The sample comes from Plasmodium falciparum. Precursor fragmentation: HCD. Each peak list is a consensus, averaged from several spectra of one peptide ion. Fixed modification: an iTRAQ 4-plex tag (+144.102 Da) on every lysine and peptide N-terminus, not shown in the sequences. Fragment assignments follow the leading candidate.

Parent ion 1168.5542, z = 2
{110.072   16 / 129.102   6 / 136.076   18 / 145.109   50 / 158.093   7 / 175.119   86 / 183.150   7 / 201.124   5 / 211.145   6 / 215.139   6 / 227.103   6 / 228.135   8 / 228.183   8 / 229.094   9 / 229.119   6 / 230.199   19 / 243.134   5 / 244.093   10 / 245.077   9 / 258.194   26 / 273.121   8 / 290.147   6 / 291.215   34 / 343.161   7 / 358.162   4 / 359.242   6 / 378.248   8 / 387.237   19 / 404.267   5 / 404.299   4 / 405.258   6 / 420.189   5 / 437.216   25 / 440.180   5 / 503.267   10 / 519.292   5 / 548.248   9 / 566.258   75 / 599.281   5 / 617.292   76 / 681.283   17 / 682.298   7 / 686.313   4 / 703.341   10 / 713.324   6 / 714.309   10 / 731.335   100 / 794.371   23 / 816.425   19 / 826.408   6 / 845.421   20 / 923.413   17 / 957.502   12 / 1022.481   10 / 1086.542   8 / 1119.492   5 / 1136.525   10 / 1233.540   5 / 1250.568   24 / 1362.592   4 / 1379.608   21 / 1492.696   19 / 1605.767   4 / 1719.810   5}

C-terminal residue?
R = arginine.

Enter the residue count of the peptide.
18 amino acid residues.

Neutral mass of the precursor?
Neutral mass = 2 × (m/z − 1.00728) = 2335.094 Da.

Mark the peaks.
175.119 (y1 +R), 290.147 (y2 +D), 437.216 (y3 +F), 566.258 (y4 +E), 681.283 (y5 +D), 794.371 (y6 +I), 923.413 (y7 +E), 1022.481 (y8 +V), 1136.525 (y9 +N), 1250.568 (y10 +N), 1379.608 (y11 +E), 1492.696 (y12 +L), 1605.767 (y13 +L), 1719.810 (y14 +N), 258.194 (b1 +L), 387.237 (b2 +E), 617.292 (b4 +DD), 731.335 (b5 +N), 957.502 (b7 +LL), 1086.542 (b8 +E), 158.093 (y1-17), 273.121 (y2-17), 420.189 (y3-17), 548.248 (y4-18), 1119.492 (y9-17), 1233.540 (y10-17), 1362.592 (y11-17), 599.281 (b4-18), 713.324 (b5-18), 714.309 (b5-17), 826.408 (b6-18), 230.199 (a1), 359.242 (a2), 703.341 (a5), 201.124 (internal VE-28), 215.139 (internal LE-28), 228.135 (internal NL), 229.094 (internal NN), 229.119 (internal VE), 243.134 (internal LE), 244.093 (internal EN), 245.077 (internal ED), 343.161 (internal DNL), 358.162 (internal EID), 145.109 (whole tag), 682.298 (y5 isotope)

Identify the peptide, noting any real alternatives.
1. LEDDNLLENNVEIDEFDR [high, 99%]

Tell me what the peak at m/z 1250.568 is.
For m/z 1250.568, the assignment is y10: the last 10 residues (NNVEIDEFDR), charge 1+.

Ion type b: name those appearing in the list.
b1, b2, b4, b5, b7 and b8.

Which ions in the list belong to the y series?
y1, y2, y3, y4, y5, y6, y7, y8, y9, y10, y11, y12, y13 and y14.